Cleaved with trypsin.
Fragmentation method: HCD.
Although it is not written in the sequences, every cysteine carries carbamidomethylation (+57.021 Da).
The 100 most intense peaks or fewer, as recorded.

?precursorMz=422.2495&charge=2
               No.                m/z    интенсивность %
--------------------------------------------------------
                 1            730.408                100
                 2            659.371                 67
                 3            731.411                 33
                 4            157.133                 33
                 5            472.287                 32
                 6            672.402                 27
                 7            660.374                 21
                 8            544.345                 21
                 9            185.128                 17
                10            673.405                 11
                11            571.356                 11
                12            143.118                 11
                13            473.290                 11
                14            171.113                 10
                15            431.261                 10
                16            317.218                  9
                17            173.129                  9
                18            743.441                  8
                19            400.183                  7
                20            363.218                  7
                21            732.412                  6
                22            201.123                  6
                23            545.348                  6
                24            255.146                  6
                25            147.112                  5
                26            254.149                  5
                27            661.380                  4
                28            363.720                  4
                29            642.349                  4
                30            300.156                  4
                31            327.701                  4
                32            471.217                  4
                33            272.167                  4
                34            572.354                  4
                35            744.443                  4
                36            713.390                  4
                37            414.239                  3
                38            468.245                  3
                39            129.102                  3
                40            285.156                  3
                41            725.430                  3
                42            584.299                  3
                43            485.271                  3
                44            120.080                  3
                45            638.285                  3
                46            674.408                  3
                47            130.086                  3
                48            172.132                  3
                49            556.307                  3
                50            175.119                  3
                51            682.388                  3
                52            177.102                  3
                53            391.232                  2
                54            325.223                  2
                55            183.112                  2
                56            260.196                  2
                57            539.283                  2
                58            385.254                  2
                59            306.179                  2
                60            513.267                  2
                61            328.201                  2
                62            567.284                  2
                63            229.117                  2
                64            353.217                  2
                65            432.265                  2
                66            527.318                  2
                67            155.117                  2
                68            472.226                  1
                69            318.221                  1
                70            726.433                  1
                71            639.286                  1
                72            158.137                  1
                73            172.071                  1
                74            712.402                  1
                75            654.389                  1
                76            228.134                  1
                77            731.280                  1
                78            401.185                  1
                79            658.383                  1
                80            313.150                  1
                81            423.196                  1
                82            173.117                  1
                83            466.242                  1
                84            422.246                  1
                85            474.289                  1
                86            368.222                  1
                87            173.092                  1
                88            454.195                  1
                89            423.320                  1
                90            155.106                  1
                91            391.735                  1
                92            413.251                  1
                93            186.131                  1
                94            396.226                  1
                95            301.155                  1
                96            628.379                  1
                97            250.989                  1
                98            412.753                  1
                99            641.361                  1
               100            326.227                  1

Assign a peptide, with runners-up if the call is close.
IAN[Deamidated]LNGLK, probability 99%

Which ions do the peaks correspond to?
129.10: y1-H2O
130.09: y1-NH3
143.12: internal GL-CO
147.11: y1
157.13: a2
158.14: a2 M+1
171.11: internal GL
172.07: internal NG
185.13: b2
186.13: b2 M+1
201.12: internal N[Deamidated]L-CO
228.13: internal LN
229.12: internal N[Deamidated]L
260.20: y2
285.16: internal LNG
300.16: b3
317.22: y3
318.22: y3 M+1
400.18: internal N[Deamidated]LNG
401.19: internal N[Deamidated]LNG M+1
413.25: y4-H2O
431.26: y4
432.27: y4 M+1
527.32: y5-NH3
544.35: y5
545.35: y5 M+1
556.31: a6
584.30: b6
642.35: y6-NH3
659.37: y6
660.37: y6 M+1
661.38: y6 M+2
730.41: y7
731.41: y7 M+1
732.41: y7 M+2